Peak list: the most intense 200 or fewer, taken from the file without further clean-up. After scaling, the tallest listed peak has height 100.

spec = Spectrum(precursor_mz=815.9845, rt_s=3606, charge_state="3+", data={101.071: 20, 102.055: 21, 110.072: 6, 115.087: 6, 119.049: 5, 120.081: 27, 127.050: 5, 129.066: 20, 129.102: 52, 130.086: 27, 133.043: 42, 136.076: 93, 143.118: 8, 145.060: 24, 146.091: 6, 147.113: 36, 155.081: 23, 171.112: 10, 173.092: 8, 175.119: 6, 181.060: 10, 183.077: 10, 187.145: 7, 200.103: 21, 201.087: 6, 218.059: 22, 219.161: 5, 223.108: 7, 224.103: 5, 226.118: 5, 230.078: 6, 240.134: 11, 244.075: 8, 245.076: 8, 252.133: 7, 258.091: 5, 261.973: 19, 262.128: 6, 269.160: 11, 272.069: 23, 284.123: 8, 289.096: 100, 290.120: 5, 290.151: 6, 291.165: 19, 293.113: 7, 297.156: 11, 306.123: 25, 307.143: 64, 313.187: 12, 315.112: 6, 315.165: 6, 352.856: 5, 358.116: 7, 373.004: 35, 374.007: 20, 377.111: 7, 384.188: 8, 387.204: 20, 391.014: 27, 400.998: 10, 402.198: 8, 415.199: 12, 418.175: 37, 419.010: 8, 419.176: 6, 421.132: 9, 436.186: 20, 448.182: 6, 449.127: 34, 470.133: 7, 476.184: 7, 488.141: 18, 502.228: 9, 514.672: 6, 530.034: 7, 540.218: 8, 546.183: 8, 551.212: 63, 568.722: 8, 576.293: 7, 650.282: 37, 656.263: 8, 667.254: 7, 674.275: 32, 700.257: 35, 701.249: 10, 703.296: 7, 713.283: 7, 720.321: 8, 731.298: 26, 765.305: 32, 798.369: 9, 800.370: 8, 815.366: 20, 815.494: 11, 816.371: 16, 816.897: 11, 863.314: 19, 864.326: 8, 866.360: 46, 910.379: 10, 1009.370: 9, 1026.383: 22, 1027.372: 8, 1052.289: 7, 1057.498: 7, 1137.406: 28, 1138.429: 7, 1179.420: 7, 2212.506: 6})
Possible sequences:
1. C(+57.02)GAC(+57.02)PPGYSGN(+0.98)GIQC(+57.02)TDVDEC(+57.02)K (confidence 0.98)
PTMs: carbamidomethylation on C1, carbamidomethylation on C4, deamidation on N11, carbamidomethylation on C15 and carbamidomethylation on C21
Chemical formula: C96H148N28O39S4
Mass error: -1.0 ppm
Backbone bonds with an ion: 15 of 21
Protein: Thrombospondin-1 (THBS1, P07996)
Residues whose order the peaks leave open: C1-G2, P6-G7, S9-G12, I13-Q14
Peaks accounted for: imm Q = 101.071, imm E = 102.055, int SG-H2O = 127.050, int GA = 129.066, y1-H2O = 129.102, y1-NH3 = 130.086, a1 = 133.043, imm Y = 136.076, int GI-CO = 143.118, int SG = 145.060, y1 = 147.113, int PG = 155.081, int GI = 171.112, b2 = 218.059, int GN(+0.98)G = 230.078, int DE = 245.076, int PPG = 252.133, int C(+57.02)P = 258.091, b3 = 289.096, y2-NH3 = 290.120, y2 = 307.143, int C(+57.02)TD = 377.111, int PPGY = 415.199, y3-H2O = 418.175, y3-H2O isotope = 419.176, a4 = 421.132, y3 = 436.186, b4 = 449.127, int C(+57.02)TDV = 476.184, int PPGYS = 502.228, b5 = 546.183, y4 = 551.212, y9-H2O 2+ = 568.722, y5 = 650.282, b7 = 700.257, y6 = 765.305, b8 = 863.314, y7 = 866.360, y8 = 1026.383, b12 = 1179.420

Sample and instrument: The sample was taken from Homo sapiens. Digest: trypsin. These are HCD spectra.